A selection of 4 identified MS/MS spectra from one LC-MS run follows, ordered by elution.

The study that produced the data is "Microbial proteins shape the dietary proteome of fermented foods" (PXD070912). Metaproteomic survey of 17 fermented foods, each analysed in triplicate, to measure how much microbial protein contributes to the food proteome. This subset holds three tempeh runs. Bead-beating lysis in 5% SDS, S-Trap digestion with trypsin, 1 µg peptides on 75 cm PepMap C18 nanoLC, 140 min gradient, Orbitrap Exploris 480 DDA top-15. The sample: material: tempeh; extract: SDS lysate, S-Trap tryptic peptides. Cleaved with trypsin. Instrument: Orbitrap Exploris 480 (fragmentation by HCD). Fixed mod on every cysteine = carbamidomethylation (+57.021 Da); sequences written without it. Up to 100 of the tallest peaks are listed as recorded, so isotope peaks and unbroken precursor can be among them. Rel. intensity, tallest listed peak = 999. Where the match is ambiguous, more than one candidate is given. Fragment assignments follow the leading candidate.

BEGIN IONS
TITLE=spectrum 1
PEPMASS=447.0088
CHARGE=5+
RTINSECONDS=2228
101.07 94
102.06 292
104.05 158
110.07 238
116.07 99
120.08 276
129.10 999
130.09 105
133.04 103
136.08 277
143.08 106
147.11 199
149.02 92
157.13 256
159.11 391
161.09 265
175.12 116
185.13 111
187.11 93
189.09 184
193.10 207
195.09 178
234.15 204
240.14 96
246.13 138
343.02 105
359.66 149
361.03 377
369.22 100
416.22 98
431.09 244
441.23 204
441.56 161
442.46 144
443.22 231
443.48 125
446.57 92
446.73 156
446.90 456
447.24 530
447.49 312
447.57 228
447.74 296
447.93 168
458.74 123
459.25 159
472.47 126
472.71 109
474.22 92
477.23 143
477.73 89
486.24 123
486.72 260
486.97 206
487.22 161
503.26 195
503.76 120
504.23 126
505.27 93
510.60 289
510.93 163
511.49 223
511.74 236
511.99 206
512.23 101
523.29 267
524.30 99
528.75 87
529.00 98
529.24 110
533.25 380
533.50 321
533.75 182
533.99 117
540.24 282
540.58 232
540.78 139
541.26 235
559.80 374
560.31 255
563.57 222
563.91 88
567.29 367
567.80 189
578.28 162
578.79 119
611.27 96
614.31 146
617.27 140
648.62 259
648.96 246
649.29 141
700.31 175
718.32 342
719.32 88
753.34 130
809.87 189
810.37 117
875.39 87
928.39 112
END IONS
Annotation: 147.11 y1 +K, 234.15 y2 +S, 246.13 y4++ +QE, 753.34 y6 +DF, 474.22 y8++ +GH, 809.87 y14++, 540.24 y14+++, 875.39 y15++ +M, 648.62 y17+++ +GH, 189.09 b2 +TS, 578.28 b11++, 129.10 y1-H2O, 130.09 y1-NH3, 161.09 a2, 101.07 Imm-Q, 102.06 Imm-E, 104.05 Imm-M, 110.07 Imm-H, 120.08 Imm-F, 578.79 b11++ M+1, 648.96 y17+++ M+1, 810.37 y14++ M+1
Peptide candidates:
* TSVGHMPSTKEEGHDFQESK (almost certain)

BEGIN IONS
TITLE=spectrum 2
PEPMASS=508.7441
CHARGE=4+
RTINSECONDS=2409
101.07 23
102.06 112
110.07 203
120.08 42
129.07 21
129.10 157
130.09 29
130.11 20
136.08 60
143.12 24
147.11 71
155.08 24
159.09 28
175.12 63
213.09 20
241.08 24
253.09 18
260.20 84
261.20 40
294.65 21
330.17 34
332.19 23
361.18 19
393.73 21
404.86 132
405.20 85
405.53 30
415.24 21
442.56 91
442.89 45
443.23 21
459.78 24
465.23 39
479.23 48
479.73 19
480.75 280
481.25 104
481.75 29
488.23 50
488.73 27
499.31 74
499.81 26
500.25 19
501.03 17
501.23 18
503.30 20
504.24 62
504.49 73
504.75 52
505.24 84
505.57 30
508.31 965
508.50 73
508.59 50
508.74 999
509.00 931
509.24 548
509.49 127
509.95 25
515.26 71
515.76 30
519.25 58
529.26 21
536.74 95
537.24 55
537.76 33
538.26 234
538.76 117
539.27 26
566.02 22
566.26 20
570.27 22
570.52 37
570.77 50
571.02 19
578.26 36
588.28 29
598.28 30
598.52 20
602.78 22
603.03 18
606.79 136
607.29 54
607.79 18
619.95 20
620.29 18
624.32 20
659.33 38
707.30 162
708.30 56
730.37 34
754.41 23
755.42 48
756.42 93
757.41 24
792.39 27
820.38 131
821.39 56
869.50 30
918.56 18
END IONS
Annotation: 175.12 y1 +R, 361.18 y3 +GE, 519.25 y5 +GT, 480.75 y9++, 538.26 y10++ +N(+0.98), 606.79 y11++ +H, 404.86 y11+++, 442.56 y12+++ +L, 578.26 b4, 707.30 b5 +E, 820.38 b6 +L, 479.23 b7++ +H, 536.74 b8++ +N(+0.98), 505.24 b12+++, 619.95 b16+++, 529.26 y10-H2O++, 598.28 y11-NH3++, 792.39 a6, 504.24 precursor-H2O++++, 504.49 precursor-NH3++++, 253.09 int(HN(+0.98)), 509.24 int(EELH), 102.06 Imm-E, 110.07 Imm-H, 136.08 Imm-Y, 405.20 y11+++ M+1, 405.53 y11+++ M+2, 442.89 y12+++ M+1, 443.23 y12+++ M+2, 479.73 b7++ M+1, 481.25 y9++ M+1, 481.75 y9++ M+2, 504.75 precursor-NH3++++ M+1, 505.57 b12+++ M+1, 537.24 b8++ M+1, 538.76 y10++ M+1, 539.27 y10++ M+2, 607.29 y11++ M+1, 607.79 y11++ M+2, 620.29 b16+++ M+1, 708.30 b5 M+1, 821.39 b6 M+1
Peptide candidates:
* YREEELHN(+0.98)LRGDGTGER (almost certain)

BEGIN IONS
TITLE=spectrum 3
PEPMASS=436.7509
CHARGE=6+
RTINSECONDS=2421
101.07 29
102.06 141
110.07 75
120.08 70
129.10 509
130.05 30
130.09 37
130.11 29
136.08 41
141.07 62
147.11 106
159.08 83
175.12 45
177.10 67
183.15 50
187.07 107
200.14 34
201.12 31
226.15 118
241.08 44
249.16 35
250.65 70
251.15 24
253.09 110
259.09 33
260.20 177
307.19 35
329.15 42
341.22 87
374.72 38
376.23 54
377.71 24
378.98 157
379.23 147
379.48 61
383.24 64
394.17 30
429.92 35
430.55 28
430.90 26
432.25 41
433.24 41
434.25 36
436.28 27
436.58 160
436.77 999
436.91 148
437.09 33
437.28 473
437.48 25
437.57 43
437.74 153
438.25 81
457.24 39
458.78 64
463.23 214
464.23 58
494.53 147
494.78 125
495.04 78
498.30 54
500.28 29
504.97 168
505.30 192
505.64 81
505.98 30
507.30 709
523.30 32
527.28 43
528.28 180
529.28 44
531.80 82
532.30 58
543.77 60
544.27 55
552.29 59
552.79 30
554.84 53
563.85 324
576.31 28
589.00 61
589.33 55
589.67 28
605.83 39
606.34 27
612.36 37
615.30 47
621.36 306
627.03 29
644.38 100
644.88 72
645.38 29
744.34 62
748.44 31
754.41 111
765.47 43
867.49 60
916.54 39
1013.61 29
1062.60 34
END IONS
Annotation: 147.11 y1 +K, 341.22 y3 +PP, 765.47 y7, 383.24 y7++, 1062.60 y10 +PEA, 531.80 y10++, 644.38 y12++ +PK, 429.92 y12+++, 504.97 y14+++ +PK, 589.00 y16+++ +HD, 200.14 b2 +AK, 528.28 b6, 494.78 b10++, 552.29 b11++ +D, 129.10 y1-H2O, 130.09 y1-NH3, 226.15 y2-H2O, 748.44 y7-NH3, 374.72 y7-NH3++, 523.30 y10-NH3++, 543.77 b11-NH3++, 500.28 a6, 329.15 int(N(+0.98)GGV), 463.23 int(PLHD), 101.07 Imm-Q, 102.06 Imm-E, 110.07 Imm-H, 130.11 y1-H2O M+1, 464.23 int(PLHD) M+1, 505.30 y14+++ M+1, 505.64 y14+++ M+2, 505.98 y14+++ M+3, 529.28 b6 M+1, 532.30 y10++ M+1, 552.79 b11++ M+1, 589.33 y16+++ M+1, 589.67 y16+++ M+2, 644.88 y12++ M+1, 645.38 y12++ M+2
Peptide candidates:
* AKN(+0.98)GGVLPLHDPKPKPEAPAQKPPK (highly likely)

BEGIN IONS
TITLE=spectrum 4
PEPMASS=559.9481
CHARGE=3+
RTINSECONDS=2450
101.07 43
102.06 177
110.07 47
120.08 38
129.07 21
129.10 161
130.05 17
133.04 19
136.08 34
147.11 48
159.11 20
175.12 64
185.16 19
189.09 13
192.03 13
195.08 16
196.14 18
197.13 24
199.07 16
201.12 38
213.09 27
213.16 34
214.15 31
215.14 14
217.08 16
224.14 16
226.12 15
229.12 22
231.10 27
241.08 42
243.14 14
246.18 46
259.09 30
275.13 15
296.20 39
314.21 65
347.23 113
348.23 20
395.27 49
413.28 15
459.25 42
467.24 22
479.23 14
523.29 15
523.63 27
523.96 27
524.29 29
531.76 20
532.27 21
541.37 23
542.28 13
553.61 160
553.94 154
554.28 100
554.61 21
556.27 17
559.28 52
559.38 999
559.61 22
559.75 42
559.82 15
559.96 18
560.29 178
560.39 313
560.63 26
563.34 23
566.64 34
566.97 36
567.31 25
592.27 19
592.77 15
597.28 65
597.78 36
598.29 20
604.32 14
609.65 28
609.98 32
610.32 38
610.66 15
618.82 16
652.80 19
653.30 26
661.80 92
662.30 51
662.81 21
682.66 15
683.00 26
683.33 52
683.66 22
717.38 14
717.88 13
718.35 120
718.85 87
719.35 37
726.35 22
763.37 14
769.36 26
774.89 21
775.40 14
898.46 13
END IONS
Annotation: 175.12 y1 +R, 467.24 y7++, 531.76 y8++ +E, 597.28 y9++ +M, 661.80 y10++ +E, 718.35 y11++ +L, 479.23 y11+++, 774.89 y12++ +L, 652.80 y10-H2O++, 224.14 b2-H2O, 726.35 b6-H2O, 101.07 a1, 214.15 a2, 553.61 precursor-H2O+++, 102.06 Imm-E, 532.27 y8++ M+1, 553.94 precursor-H2O+++ M+1, 554.28 precursor-H2O+++ M+2, 554.61 precursor-H2O+++ M+3, 597.78 y9++ M+1, 653.30 y10-H2O++ M+1, 662.30 y10++ M+1, 662.81 y10++ M+2, 718.85 y11++ M+1, 719.35 y11++ M+2
Peptide candidates:
* QLLEMEREEESKR picked at isotope +1 (almost certain)